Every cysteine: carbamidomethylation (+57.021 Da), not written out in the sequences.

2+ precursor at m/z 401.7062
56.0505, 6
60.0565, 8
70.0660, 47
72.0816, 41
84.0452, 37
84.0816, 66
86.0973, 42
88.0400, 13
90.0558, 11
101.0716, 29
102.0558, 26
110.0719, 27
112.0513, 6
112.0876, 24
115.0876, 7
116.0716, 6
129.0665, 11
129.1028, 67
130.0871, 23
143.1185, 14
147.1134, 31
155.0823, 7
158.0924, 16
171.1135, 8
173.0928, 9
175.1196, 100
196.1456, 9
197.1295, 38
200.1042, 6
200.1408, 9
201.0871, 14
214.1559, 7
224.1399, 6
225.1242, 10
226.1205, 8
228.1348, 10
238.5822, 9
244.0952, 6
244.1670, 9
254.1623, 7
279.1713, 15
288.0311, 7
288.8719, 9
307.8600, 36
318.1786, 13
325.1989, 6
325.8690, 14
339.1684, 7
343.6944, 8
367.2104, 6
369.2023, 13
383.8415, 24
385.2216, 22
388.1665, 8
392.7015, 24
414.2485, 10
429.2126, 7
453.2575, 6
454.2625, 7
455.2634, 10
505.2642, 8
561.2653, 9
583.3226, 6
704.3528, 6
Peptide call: QLDQGNK
Confidence: 75%
Measured neutral mass: 801.398 Da
Fragment matches: 129.1028 -> y1-H2O, 84.0816 -> Imm-K-NH3, 86.0973 -> Imm-L/I, 84.0452 -> Imm-Q-NH3, 147.1134 -> y1, 101.0716 -> a1, 392.7015 -> parent-H2O²⁺, 130.0871 -> y1-NH3, 318.1786 -> y3, 88.0400 -> Imm-D, 225.1242 -> b2-NH3, 561.2653 -> y5, 429.2126 -> y4-NH3, 339.1684 -> b3-H2O, 214.1559 -> a2, 224.1399 -> b2-H2O

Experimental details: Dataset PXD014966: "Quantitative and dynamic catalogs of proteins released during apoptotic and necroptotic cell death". Species: Homo sapiens. For digestion, trypsin was used. The fragmentation method was HCD.